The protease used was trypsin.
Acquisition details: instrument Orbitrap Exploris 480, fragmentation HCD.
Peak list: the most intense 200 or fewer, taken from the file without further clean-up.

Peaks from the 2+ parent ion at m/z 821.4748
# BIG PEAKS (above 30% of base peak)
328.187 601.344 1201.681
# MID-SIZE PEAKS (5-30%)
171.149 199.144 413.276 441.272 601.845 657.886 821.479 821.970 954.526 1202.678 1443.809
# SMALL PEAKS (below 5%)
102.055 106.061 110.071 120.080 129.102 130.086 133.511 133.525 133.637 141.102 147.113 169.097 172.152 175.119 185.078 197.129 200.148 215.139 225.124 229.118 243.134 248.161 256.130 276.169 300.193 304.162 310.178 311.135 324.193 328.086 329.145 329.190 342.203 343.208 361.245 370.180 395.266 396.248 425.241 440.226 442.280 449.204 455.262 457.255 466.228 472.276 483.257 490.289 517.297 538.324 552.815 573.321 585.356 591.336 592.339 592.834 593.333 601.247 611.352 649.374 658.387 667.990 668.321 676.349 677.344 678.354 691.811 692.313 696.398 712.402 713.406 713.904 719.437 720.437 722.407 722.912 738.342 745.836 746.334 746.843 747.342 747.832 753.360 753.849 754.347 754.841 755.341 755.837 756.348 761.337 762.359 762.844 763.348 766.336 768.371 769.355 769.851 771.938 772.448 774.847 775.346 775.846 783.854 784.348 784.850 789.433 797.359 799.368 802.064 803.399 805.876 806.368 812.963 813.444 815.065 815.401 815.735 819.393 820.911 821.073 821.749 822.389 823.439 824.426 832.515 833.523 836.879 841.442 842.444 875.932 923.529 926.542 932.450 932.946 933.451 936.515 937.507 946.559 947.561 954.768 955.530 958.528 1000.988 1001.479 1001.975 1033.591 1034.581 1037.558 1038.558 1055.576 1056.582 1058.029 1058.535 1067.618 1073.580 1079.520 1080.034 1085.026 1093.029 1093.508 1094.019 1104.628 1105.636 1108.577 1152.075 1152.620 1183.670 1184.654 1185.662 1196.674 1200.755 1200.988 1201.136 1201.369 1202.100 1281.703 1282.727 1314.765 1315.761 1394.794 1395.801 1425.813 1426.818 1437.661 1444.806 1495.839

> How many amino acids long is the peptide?
Residue count: 15.

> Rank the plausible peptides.
VVEIPASNLKTEITK
Match confidence: 99%

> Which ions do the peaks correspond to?
imm. E 102.055
y1-H2O 129.102
y1-NH3 130.086
internal PA-CO 141.102
y1 147.113
internal PA 169.097
a2 171.149
a2 13C 172.152
internal IT-H2O 197.129
b2 199.144
b2 13C 200.148
internal IT 215.139
internal EI-H2O 225.124
internal VE 229.118
internal EI 243.134
y2 248.161
internal PAS 256.130
a3 300.193
b3-H2O 310.178
internal VEI-H2O 324.193
b3 328.187
b3 13C 329.190
internal VEI 342.203
internal VEI 13C 343.208
y3 361.245
a4 413.276
b4 441.272
y4-H2O 472.276
internal PASNL 483.257
y4 490.289
y9++ 517.297
b5 538.324
y10++ 552.815
y5-H2O 573.321
y5 591.336
y11++ 601.344
y11++ 13C 601.845
internal PASNLK 611.352
y12-NH3++ 649.374
y12++ 657.886
y12++ 13C 658.387
b7 696.398
y13-H2O++ 713.406
y13-H2O++ 13C 713.904
y6 719.437
y6 13C 720.437
y13++ 722.407
y13++ 13C 722.912
y14++ 771.938
precursor-NH3++ 812.963
precursor++ 821.479
y7 832.515
y7 13C 833.523
b9 923.529
y8 946.559
y8 13C 947.561
y9 1033.591
b10-NH3 1034.581
y10 1104.628
y10 13C 1105.636
y11-H2O 1183.670
y11-NH3 1184.654
y11-NH3 13C 1185.662
y11 1201.681
y11 13C 1202.678
b12 1281.703
y12 1314.765
y12 13C 1315.761
b13 1394.794
b13 13C 1395.801
y13 1443.809
y13 13C 1444.806
b14 1495.839